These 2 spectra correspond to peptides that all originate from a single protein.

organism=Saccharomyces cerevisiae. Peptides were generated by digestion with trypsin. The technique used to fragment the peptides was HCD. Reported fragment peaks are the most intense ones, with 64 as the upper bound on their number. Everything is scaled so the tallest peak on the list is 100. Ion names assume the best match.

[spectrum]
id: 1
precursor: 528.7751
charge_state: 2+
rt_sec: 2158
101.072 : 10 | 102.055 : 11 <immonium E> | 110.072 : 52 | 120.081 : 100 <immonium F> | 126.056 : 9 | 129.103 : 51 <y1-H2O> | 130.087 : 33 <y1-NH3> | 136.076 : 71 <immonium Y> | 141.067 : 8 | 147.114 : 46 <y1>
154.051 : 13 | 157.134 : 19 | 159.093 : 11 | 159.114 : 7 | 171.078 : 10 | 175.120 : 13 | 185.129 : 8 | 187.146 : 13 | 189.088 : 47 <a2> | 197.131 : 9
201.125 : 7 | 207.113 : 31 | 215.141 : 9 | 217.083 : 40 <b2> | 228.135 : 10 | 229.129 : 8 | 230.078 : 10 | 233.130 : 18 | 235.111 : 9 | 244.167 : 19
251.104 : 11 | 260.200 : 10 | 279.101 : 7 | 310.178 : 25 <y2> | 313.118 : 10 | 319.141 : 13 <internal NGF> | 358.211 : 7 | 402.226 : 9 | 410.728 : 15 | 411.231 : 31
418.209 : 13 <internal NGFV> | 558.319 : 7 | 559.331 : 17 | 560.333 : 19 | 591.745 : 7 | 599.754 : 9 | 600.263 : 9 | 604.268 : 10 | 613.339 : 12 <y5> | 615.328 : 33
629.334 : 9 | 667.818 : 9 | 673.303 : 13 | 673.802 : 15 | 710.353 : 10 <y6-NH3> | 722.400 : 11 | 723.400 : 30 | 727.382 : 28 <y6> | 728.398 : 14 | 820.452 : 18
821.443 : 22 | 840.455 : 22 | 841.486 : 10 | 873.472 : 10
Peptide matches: {"SEINGFVYK": "very strong"}

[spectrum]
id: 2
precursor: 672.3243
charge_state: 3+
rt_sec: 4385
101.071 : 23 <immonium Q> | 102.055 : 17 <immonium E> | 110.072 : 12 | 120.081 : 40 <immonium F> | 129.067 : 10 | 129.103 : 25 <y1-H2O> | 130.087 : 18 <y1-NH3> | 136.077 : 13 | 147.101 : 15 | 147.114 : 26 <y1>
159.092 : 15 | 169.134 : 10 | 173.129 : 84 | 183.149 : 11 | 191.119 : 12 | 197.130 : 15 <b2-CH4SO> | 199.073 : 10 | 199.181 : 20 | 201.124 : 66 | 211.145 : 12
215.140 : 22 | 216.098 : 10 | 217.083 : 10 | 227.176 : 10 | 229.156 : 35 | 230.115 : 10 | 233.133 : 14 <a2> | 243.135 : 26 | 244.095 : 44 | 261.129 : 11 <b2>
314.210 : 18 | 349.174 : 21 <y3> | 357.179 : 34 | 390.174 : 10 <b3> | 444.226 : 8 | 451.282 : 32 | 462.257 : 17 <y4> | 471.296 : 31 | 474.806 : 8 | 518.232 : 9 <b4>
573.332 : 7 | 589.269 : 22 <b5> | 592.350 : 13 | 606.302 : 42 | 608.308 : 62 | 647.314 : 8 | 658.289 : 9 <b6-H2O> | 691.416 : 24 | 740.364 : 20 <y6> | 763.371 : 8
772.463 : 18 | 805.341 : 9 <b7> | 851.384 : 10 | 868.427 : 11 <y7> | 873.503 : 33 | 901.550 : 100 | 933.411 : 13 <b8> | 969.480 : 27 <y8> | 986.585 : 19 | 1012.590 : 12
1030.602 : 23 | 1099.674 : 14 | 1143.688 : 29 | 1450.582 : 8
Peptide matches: {"M[Oxidation]IEQASEQITQMFLSDK": "very strong"}

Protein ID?
Mitochondrial escape protein 2 (YME2, P32843).

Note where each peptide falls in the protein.
SEINGFVYK (528-536), MIEQASEQITQMFLSDK (683-699).

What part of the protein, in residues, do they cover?
Sequence coverage: 26/850 residues, 3%.